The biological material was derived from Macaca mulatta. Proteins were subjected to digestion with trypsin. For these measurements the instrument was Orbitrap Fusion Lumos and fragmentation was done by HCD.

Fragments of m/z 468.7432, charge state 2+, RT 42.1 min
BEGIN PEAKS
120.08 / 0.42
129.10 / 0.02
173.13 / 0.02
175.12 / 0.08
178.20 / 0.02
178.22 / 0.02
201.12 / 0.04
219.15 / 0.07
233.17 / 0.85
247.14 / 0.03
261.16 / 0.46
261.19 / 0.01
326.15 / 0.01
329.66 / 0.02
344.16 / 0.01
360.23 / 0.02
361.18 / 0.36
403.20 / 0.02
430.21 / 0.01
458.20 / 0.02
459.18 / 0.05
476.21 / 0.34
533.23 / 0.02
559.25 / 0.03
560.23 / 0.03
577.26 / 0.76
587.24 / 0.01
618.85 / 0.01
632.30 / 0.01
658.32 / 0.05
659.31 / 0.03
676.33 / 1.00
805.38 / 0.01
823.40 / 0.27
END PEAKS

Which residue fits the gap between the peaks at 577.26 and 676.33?
Gap 99.07: valine (V), residue mass 99.07.

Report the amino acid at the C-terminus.
That is arginine (R).

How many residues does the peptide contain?
Length: 8 residues.

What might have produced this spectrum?
LFVTN(deam)GER
Estimated confidence: 99%

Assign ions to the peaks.
175.12 (y1); 361.18 (y3); 476.21 (y4); 577.26 (y5); 676.33 (y6); 823.40 (y7); 261.16 (b2); 360.23 (b3); 344.16 (y3-17); 458.20 (y4-18); 459.18 (y4-17); 559.25 (y5-18); 560.23 (y5-17); 658.32 (y6-18); 329.66 (y6-18^2); 805.38 (y7-18); 403.20 (y7-18^2); 233.17 (a2); 173.13 (internal-VT-28); 201.12 (internal-VT); 219.15 (internal-FV-28); 247.14 (internal-FV); 120.08 (immonium F)

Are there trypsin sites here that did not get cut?
Zero missed sites.